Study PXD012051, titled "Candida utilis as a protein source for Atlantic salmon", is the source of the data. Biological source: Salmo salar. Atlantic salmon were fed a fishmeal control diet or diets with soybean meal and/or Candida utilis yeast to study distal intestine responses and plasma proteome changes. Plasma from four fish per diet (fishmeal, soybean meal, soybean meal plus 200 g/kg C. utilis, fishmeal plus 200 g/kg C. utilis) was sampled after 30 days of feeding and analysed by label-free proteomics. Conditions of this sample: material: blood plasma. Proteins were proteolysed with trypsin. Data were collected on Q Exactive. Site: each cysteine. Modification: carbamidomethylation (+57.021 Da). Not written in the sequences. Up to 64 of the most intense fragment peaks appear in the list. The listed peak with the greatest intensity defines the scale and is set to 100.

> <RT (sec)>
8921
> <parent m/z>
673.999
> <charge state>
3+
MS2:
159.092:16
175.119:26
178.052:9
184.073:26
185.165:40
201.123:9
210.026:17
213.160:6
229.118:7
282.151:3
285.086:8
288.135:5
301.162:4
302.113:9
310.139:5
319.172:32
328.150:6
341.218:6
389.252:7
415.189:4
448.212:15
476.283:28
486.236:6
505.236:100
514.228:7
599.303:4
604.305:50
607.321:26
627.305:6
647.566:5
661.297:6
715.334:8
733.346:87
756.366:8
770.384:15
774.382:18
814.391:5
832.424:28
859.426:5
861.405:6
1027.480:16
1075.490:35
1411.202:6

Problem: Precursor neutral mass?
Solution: Result 2018.975 Da; calc: (m/z − 1.00728) × 3.

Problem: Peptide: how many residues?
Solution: It has 17 residues.

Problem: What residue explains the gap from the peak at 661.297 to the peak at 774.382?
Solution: The two peaks differ by 113.085; this matches leucine or isoleucine (L/I), residue mass 113.084.

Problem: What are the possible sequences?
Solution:
* FPETWIWDLVEVGESGR, firm

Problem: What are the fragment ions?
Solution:
- y1, 175.119
- y3, 319.172
- y4, 448.212
- y5, 505.236
- y6, 604.305
- y7, 733.346
- y8, 832.424
- b5, 661.297
- b6, 774.382
- b8, 1075.490
- y3-H2O, 301.162
- y7-H2O, 715.334
- b6-H2O, 756.366
- int(LV-CO), 185.165
- int(DL-CO), 201.123
- int(LV), 213.160
- int(DL), 229.118
- int(TW), 288.135
- int(WD), 302.113
- int(PET-H2O), 310.139
- int(PET), 328.150
- int(PETW), 514.228
- imm W, 159.092

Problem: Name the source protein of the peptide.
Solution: Alpha-2-macroglobulin (LOC106580921, A0A1S3NRT6), residues 751 to 767.

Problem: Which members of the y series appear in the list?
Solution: y1, y3, y4, y5, y6, y7 and y8.

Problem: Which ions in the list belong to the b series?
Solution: b5, b6 and b8.